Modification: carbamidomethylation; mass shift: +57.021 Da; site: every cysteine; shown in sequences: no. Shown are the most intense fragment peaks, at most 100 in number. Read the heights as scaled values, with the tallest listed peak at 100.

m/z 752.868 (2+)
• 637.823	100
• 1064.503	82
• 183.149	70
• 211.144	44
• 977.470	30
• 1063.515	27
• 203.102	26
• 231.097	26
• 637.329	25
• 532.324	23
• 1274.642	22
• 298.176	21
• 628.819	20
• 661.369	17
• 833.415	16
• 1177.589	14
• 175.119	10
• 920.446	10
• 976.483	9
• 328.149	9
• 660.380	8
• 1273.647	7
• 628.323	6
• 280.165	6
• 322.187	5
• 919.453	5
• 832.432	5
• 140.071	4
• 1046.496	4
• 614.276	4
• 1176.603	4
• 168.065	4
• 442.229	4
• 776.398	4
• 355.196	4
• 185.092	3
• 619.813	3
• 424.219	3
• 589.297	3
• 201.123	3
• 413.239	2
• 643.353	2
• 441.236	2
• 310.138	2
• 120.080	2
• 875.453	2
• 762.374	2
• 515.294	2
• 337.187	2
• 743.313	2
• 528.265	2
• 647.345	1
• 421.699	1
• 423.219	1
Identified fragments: y1 = 175.12, y2 = 322.19, y4 = 532.32, y5 = 661.37, y6 = 776.40, y7 = 833.42, y8 = 920.45, y9 = 977.47, y10 = 1064.50, y11 = 1177.59, y11++ = 589.30, y12 = 1274.64, y12++ = 637.82, b2 = 231.10, b3 = 328.15, b4 = 441.24, b5 = 528.27, y4-NH3 = 515.29, y10-H2O = 1046.50, y12-H2O++ = 628.82, b3-H2O = 310.14, b4-H2O = 423.22, a2 = 203.10, a4 = 413.24, int(PL-CO) = 183.15, int(LS) = 201.12, int(PL) = 211.14, int(PLS-H2O) = 280.17, int(PLS) = 298.18, int(PLSG) = 355.20, int(PLSGS) = 442.23, imm. F = 120.08
Call: TEPLSGSGDQ(+0.98)PLFR
Confidence: almost certain, 99%
Runners-up: nothing close
Elemental formula: C65H101N17O24; Bonds covered: 11 of 13; Protein: Transmembrane emp24 domain-containing protein 6 (TMED6, Q8WW62); Location: 24-37; Measured neutral mass: 1503.721 Da; Residues whose order the peaks leave open: T1-E2, P11-L12

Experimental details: The analysed material came from Homo sapiens. The digest was prepared with trypsin. Fragmented by HCD.